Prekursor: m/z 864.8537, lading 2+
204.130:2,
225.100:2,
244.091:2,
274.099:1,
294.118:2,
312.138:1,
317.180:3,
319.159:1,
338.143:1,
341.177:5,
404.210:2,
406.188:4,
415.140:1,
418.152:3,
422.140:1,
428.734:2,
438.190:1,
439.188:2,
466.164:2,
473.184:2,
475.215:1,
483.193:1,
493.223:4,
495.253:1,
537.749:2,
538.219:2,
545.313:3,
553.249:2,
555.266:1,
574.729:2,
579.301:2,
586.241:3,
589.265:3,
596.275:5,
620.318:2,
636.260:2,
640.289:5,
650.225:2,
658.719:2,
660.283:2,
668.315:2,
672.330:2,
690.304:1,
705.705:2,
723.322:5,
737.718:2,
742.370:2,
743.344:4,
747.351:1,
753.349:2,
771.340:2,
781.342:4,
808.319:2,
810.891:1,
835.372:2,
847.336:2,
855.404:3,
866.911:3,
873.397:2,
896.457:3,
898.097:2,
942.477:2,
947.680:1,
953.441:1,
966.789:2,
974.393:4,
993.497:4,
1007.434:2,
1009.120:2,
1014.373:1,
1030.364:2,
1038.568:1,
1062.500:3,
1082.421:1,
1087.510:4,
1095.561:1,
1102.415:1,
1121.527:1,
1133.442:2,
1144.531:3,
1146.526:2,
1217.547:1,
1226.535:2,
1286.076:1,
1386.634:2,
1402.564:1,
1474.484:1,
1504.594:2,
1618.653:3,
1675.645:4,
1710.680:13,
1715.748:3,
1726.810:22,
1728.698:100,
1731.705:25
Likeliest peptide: unassigned
Precursor neutral mass: 1727.693 Da

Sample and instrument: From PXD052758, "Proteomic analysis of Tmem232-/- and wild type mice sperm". Species of origin: Mus musculus. Sample details: material: sperm from caudal epididymis; time: 8 weeks old; multiplexed genotypes: Tmem232 knockout and wild type. The sample was digested using trypsin. Measured on timsTOF Pro. Where isotope peaks gave a fragment's charge, it was converted to its singly charged m/z.